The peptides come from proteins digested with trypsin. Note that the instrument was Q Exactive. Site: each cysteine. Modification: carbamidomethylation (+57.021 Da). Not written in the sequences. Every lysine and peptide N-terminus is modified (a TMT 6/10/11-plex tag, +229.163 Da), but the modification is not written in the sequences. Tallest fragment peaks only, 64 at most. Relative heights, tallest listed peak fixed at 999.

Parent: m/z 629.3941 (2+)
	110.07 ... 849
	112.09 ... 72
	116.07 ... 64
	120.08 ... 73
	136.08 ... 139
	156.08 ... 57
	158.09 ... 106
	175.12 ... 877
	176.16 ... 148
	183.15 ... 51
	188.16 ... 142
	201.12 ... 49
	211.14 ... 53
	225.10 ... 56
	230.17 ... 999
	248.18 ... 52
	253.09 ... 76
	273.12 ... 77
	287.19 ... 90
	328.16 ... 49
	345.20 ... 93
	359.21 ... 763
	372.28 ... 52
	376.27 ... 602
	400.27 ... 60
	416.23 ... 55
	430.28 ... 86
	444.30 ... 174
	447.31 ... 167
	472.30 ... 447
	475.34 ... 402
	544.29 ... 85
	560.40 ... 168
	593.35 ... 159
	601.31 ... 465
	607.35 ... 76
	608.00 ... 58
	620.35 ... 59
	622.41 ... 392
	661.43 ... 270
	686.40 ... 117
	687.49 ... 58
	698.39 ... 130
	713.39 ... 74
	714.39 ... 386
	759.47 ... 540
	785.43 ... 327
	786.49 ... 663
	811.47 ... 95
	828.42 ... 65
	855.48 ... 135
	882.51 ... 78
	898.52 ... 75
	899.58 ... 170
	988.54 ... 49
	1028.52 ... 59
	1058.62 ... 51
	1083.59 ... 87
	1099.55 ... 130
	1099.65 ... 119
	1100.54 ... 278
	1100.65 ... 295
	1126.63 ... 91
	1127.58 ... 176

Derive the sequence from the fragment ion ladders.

With a charge of 2+, the precursor at m/z 629.3941 amounts to 1256.774 Da as a neutral molecule.

y ions, from the C-terminus, starting at water plus a proton (19.018):
y1 376.27: +357.25 = K(+229.16)
y2 447.31: +71.04 = A
y3 560.40: +113.09 = L/I
y5 786.49: +226.09 = a gap (could be E + P, in either order)
y6 899.58: +113.09 = L/I
Last y ion to MH+: 358.20 = E with the terminal +229.16

Stepping through the b ions from the N-terminus, beginning from a proton (1.007):
b1 359.21: +358.20 = E with the terminal +229.16
b2 472.30: +113.09 = L/I
b4 698.39: +226.09 = a gap (could be E + P, in either order)
b5 811.47: +113.08 = L/I
b6 882.51: +71.04 = A
Difference between MH+ less water and the last b ion: 357.26 = K(+229.16)

Partial sequence: EL[226.09 Da]LAK. I and L are not distinguished.

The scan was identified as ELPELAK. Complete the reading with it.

226.09 Da is PE, whose residues add up to 226.095.
The peptide's calculated mass is 1256.775 Da.

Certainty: confident
Annotated peaks:
* 230.17 = intact tag
* 359.21 = b1
* 376.27 = y1
* 430.28 = y2-NH3
* 444.30 = a2
* 447.31 = y2
* 472.30 = b2
* 560.40 = y3
* 698.39 = b4
* 786.49 = y5
* 811.47 = b5
* 882.51 = b6
* 899.58 = y6